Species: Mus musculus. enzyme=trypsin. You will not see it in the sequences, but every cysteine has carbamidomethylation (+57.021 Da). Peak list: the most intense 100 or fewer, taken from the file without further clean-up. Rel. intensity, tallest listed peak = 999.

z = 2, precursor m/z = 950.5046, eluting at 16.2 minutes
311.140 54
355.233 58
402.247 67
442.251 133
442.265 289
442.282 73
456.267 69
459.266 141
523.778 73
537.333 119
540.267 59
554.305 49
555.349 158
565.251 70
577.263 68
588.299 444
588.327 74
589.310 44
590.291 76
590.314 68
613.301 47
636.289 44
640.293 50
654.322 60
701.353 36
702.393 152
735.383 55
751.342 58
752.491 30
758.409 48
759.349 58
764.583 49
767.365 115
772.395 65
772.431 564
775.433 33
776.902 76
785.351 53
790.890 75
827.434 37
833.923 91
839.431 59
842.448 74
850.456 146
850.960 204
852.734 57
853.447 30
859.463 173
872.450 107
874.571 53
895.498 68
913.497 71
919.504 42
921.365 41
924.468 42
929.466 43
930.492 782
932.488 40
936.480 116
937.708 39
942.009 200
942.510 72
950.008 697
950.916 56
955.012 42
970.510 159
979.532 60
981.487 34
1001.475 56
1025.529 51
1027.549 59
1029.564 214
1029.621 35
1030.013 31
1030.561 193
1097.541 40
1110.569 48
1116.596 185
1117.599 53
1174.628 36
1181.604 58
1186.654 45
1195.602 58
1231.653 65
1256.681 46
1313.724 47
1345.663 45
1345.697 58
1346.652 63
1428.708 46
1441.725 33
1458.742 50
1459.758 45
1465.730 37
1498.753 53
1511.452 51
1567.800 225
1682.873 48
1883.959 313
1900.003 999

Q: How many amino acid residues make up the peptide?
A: Its length is 18 residues.

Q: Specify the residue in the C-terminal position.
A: R (arginine).

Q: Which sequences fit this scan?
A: TVLQIDNSVASALEGINR
Conf.: 0.99
Lower-ranked matches: none close

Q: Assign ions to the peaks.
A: int LQI (355.23); y3 (402.25); b4 (442.27); y4 (459.27); b5-H2O (537.33); b5 (555.35); y5 (588.30); y7 (772.43); y8-NH3 (842.45); y16++ (850.46); y16++ isotope (850.96); b8-H2O (853.45); y8 (859.46); y9 (930.49); precursor-NH3++ (942.01); precursor-NH3++ isotope (942.51); b9 (970.51); y10 (1029.56); y10 isotope (1030.56); b11-H2O (1110.57); y11 (1116.60); y11 isotope (1117.60); b12-H2O (1181.60); y13 (1345.66); b14 (1441.73); y14 (1458.74); b15 (1498.75); y16-NH3 (1682.87); precursor (1900.00)

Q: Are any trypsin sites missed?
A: None.

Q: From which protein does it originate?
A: Mitochondrial import receptor subunit TOM34 (Tomm34, Q9CYG7), residues 110 to 127.

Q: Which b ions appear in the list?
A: b4, b5, b9, b14 and b15.